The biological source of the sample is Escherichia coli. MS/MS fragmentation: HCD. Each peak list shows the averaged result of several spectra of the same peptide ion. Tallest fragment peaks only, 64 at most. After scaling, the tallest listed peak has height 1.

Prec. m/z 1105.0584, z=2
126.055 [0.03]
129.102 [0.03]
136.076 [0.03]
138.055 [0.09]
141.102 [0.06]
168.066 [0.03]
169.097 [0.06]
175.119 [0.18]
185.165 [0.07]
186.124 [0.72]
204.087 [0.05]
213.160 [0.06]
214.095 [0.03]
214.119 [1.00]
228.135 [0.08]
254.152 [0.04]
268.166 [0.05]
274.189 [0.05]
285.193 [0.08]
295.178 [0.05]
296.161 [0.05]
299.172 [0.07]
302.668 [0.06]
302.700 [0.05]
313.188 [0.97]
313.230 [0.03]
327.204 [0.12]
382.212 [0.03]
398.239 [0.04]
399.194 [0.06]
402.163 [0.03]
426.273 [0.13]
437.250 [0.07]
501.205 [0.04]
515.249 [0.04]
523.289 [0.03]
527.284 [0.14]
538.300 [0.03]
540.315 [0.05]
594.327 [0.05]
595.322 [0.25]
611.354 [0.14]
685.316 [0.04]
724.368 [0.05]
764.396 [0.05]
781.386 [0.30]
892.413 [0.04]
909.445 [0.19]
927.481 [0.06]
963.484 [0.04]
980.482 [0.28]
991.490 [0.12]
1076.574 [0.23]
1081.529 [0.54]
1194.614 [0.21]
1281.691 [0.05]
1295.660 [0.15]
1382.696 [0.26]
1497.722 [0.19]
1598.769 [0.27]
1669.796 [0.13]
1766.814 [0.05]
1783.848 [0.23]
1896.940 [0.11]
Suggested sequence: NVVINATDSTITAQGEGTYVR
Confidence: 0.99
Modifications: none
Elemental formula: C93H153N27O35
Calculated monoisotopic mass: 2208.1022 Da
Intensity explained: 82%
Backbone bonds with an ion: 19 of 20
Fragment annotation:
214.119 → b2
313.188 → b3
186.124 → a2
1081.529 → y10
781.386 → y7
980.482 → y9
1598.769 → y15
1382.696 → y13
595.322 → y5
1783.848 → y17
1194.614 → y11
909.445 → y8
1497.722 → y14
175.119 → y1
1295.660 → y12
611.354 → b6
1669.796 → y16
426.273 → b4
327.204 → int(VIN)
1896.940 → y18
285.193 → a3
228.135 → int(IN)
299.172 → int(INA)
437.250 → y3
185.165 → int(VI-CO)
213.160 → int(VI)
274.189 → y2
295.178 → b3-H2O
724.368 → y6
594.327 → b6-NH3
1766.814 → y17-NH3
296.161 → b3-NH3
540.315 → b5
398.239 → int(VINA)
523.289 → b5-NH3
136.076 → imm. Y
538.300 → y4
402.163 → int(NATD)